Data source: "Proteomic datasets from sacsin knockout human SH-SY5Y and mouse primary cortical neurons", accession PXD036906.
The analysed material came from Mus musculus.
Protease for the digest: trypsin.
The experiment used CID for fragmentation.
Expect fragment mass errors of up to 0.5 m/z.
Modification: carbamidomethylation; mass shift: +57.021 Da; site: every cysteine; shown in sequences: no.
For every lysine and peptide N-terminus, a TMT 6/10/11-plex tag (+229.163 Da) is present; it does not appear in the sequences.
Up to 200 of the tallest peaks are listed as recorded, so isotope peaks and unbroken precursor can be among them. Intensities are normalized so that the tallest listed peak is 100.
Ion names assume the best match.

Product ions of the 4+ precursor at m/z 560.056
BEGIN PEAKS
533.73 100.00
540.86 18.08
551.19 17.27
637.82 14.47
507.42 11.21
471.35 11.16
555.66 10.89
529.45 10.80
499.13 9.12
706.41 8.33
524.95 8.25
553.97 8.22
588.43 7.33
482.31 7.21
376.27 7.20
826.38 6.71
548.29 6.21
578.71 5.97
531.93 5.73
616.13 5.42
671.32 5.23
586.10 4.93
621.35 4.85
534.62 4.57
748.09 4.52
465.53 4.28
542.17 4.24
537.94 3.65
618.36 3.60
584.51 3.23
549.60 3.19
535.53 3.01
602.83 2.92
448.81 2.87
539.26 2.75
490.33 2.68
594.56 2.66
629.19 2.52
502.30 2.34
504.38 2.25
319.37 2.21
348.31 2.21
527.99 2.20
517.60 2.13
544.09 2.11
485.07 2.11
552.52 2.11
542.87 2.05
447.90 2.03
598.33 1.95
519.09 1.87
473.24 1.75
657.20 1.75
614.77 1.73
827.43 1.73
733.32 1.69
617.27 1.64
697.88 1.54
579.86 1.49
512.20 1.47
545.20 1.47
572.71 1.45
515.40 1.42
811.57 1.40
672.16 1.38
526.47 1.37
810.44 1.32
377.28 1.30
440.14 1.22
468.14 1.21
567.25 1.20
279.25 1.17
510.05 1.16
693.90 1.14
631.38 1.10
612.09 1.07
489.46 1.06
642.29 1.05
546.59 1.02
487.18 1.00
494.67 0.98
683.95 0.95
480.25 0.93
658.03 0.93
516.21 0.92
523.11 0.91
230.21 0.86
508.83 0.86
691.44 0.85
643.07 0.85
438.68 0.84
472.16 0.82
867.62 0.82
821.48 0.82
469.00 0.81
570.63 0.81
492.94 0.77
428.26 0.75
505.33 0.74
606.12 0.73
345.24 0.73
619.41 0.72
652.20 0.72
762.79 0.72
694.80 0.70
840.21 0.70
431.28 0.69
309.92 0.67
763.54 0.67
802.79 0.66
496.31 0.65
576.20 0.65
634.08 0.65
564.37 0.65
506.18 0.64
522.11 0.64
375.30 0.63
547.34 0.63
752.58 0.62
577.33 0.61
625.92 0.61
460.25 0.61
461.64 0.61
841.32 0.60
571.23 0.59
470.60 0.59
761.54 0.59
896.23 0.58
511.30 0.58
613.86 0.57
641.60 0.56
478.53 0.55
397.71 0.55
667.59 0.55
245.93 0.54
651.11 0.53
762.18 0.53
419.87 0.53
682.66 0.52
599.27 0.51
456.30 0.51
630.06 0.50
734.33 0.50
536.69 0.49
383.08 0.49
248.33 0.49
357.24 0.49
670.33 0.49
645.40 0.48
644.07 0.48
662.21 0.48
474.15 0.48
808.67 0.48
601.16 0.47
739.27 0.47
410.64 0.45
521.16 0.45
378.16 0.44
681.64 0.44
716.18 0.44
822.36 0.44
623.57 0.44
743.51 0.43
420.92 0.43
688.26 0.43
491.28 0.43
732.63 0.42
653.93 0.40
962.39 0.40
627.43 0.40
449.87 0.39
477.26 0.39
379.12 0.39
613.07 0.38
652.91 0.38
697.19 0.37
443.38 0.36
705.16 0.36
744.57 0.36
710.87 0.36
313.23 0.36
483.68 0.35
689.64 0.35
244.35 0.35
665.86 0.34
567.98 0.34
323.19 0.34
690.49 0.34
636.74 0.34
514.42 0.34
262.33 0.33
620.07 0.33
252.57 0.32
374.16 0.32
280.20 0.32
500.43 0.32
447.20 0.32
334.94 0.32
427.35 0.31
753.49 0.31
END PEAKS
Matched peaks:
mz,ion
376.27,y1
504.38,y2
618.36,y3
637.82,y9^2
706.41,y10^2
471.35,y10^3
616.13,b4
826.38,b6
531.93,b8^2
602.83,b10^2
671.32,b11^2
540.86,b13^3
555.66,prec-H2O^4
377.28,y1 M+1
505.33,y2 M+1
617.27,b4 M+1
619.41,y3 M+1
827.43,b6 M+1
Proposed peptide: N[Deamidated]GLTPLHVAAHYDNQK (95%)
Formula: C94[13C]8H159N25[15N]2O29 | Monoisotopic mass: 2236.2006 Da | Cleavages seen: 9 of 15 | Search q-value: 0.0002 | Protein match: Ankyrin-2 (Ank2, Q8C8R3) | Protein positions: 595-610 | Protein's organism: Mus musculus | Observed mass: 2236.195 Da | Residues whose order the peaks leave open: N1-T4, P5-L6, Y12-D13